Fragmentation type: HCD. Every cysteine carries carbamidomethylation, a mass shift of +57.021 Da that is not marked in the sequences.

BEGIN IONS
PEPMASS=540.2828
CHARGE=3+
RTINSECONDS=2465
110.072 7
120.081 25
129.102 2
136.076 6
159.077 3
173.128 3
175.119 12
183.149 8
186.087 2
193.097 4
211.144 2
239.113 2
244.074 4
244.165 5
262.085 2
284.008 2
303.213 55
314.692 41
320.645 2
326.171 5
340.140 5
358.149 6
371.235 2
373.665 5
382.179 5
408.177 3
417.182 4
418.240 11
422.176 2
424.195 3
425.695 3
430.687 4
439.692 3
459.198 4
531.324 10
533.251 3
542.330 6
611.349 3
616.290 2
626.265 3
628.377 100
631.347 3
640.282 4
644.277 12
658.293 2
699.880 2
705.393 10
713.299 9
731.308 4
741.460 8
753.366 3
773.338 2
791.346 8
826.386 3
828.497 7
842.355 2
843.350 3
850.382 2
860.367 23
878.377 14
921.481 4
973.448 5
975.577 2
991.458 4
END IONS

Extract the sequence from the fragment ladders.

The precursor at m/z 540.2828 with charge 3+ has a neutral mass of 1617.827 Da.

y series from the C-terminal end, starting value H2O + H+ (19.018):
y1 175.119: +156.101 = R
y2 303.213: +128.094 = K
y3 418.240: +115.027 = D
y4 531.324: +113.084 = L/I
y5 628.377: +97.053 = P
y6 741.460: +113.083 = L/I
y7 828.497: +87.037 = S
Delta mass, final y ion to intact peptide (MH+): 790.34 = a gap of unknown composition

b-ion series, N-terminus onward, starting at 1.007 (a proton):
b 358.149: +357.142 = a gap of unknown composition
b 459.198: +101.049 = T
b 644.277: +185.079 = a mass that would fit A + N, or G + Q
b 791.346: +147.069 = F
b 878.377: +87.031 = S
b 991.458: +113.081 = L/I

What the steps support is <357.142>T<185.079>FSLPLDKR; they leave the rest open. L stands for leucine or isoleucine, which have the same mass.

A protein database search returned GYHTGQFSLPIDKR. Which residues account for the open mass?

Gap 357.142 -> GYH (357.144)
Gap 185.079 -> GQ (185.080)
Its calculated mass is 1617.826 Da, and the precursor gives 1617.827.

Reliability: almost certain, 99%
Peak annotations: 175.119 (y(1)), 303.213 (y(2)), 418.240 (y(3)), 531.324 (y(4)), 628.377 (y(5)), 314.692 (y(5)(2+)), 741.460 (y(6)), 371.235 (y(6)(2+)), 828.497 (y(7)), 631.347 (y(11)(2+)), 699.880 (y(12)(2+)), 358.149 (b(3)), 459.198 (b(4)), 644.277 (b(6)), 791.346 (b(7)), 878.377 (b(8)), 439.692 (b(8)(2+)), 991.458 (b(9)), 611.349 (y(5)-NH3), 340.140 (b(3)-H2O), 626.265 (b(6)-H2O), 773.338 (b(7)-H2O), 860.367 (b(8)-H2O), 430.687 (b(8)-H2O(2+)), 973.448 (b(9)-H2O), 193.097 (a(2)), 850.382 (a(8)), 159.077 (internal-TG), 183.149 (internal-LP-CO), 186.087 (internal-GQ), 211.144 (internal-LP), 239.113 (internal-HT), 326.171 (internal-PID), 424.195 (internal-HTGQ), 110.072 (imm(H)), 120.081 (imm(F)), 136.076 (imm(Y))